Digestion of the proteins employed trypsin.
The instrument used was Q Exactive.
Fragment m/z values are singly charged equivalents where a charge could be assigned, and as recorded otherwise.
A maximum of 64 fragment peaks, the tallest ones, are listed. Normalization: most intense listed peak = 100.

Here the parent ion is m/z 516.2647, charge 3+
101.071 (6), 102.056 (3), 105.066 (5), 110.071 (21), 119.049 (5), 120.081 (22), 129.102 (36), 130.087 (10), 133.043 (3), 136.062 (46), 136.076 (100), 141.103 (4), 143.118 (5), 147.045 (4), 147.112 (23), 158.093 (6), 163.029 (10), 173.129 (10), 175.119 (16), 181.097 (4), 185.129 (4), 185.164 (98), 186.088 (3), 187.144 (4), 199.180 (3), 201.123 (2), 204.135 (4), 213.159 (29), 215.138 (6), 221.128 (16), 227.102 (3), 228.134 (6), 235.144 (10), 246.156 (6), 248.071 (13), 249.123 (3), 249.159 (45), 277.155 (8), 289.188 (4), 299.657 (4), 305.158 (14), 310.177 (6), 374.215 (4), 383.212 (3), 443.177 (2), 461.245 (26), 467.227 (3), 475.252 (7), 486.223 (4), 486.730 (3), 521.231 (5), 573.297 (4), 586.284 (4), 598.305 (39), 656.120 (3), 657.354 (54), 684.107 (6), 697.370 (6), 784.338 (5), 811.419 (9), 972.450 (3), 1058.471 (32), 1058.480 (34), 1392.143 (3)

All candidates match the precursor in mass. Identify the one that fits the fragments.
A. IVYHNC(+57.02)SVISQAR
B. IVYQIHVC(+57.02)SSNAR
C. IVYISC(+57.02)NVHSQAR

IVYISC(+57.02)NVHSQAR, candidate C. Matching b and y ions: 6 for A, 4 for B and 12 for C.

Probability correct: 0.99
Peak labels: 175.119 y_1+, 246.156 y_2+, 374.215 y_3+, 461.245 y_4+, 598.305 y_5+, 299.657 y_5++, 697.370 y_6+, 811.419 y_7+, 486.223 y_8++, 1058.480 y_9+, 586.284 y_10++, 213.159 b_2+, 158.093 y_1-NH3+, 521.231 y_9-NH3++, 185.164 a_2+, 173.129 int. IS-CO, 201.123 int. IS, 248.071 int. SC(+57.02), 249.159 int. YI-CO, 277.155 int. YI, 101.071 Q immonium, 110.071 H immonium, 133.043 C(cam) immonium, 136.076 Y immonium